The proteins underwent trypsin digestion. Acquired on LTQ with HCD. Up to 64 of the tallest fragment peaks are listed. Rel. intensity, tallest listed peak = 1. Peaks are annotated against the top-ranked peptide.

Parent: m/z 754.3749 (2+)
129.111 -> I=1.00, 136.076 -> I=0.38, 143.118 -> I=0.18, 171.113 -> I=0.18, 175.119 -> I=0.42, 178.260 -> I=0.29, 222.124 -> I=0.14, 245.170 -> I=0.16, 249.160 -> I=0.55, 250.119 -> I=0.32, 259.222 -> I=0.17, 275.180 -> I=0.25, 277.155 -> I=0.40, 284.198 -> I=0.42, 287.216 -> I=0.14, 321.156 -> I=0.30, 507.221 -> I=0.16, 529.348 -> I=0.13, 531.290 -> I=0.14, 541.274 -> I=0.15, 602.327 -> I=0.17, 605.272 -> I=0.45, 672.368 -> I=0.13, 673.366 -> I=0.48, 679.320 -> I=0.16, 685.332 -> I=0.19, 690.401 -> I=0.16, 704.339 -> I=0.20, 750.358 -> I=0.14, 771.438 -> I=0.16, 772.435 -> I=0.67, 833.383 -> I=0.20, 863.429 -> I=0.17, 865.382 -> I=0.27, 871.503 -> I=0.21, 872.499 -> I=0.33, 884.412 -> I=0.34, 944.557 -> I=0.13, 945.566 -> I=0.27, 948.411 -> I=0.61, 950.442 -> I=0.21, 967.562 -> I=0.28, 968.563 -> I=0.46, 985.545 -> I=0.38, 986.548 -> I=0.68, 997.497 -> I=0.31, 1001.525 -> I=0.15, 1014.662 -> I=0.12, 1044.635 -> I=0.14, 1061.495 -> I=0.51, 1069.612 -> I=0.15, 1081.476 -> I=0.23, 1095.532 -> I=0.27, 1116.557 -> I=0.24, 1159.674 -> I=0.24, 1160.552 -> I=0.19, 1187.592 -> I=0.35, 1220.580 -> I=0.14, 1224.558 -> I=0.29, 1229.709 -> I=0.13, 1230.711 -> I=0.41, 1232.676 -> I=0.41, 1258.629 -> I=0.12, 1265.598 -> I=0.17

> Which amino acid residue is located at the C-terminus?
That is arginine (R).

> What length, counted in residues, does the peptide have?
Peptide length = 13 residues.

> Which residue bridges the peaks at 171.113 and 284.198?
The gap is 113.085, which matches leucine or isoleucine (L/I), residue mass 113.084.

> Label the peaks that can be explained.
175.12	y1 +R
605.27	y5
704.34	y6 +V
833.38	y7 +E
948.41	y8 +D
1061.50	y9 +L
1224.56	y10 +Y
171.11	b2 +GI
284.20	b3 +L
541.27	y5-CH4SO
884.41	y8-CH4SO
997.50	y9-CH4SO
143.12	a2
136.08	imm. Y

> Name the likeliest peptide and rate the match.
1) GILYLDEVGEM[Oxidation]PR - very high, 99%

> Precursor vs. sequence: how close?
The deviation from the calculated m/z of 754.3767 is -2.4 ppm.

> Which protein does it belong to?
C4-dicarboxylate transport transcriptional regulatory protein DctD (ntrX, Q2K8U8), residues 233 to 245.